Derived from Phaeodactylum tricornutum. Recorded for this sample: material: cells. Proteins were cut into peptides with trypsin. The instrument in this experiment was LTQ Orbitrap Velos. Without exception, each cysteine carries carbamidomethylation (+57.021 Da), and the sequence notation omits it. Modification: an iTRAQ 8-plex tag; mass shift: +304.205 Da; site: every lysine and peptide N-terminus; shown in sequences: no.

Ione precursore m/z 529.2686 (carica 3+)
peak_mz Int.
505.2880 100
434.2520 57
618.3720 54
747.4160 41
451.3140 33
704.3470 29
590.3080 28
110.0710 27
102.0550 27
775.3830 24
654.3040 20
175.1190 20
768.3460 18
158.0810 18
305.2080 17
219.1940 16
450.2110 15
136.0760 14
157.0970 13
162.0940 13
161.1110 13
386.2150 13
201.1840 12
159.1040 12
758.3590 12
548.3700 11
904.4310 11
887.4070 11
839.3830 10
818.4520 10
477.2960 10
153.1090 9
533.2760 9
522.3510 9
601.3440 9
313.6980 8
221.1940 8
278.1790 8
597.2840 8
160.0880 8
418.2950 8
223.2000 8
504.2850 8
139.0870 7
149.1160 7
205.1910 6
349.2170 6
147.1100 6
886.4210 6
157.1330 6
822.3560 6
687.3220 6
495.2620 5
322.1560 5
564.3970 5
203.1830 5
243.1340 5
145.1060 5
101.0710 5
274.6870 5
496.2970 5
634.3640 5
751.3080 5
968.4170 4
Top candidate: EALEANGFQM[+15.9949]R (confidence 99%)
Modified residues: oxidation on M10; Elemental formula: C60[13C]7H108N19[15N]O22S; Error: -2.1 ppm; Intensity explained: 53%; Bond coverage: 10 of 10; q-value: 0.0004
Peak identities: 505.2880 is b2, 434.2520 is b1, 618.3720 is b3, 747.4160 is b4, 704.3470 is y6-CH4SO, 102.0550 is imm(E), 775.3830 is y7-CH4SO, 654.3040 is y5, 175.1190 is y1, 768.3460 is y6, 450.2110 is y3, 386.2150 is y3-CH4SO, 839.3830 is y7, 818.4520 is b5, 477.2960 is a2, 597.2840 is y4, 822.3560 is y7-NH3, 322.1560 is y2, 243.1340 is int. LE, 101.0710 is imm(Q), 751.3080 is y6-NH3, 968.4170 is y8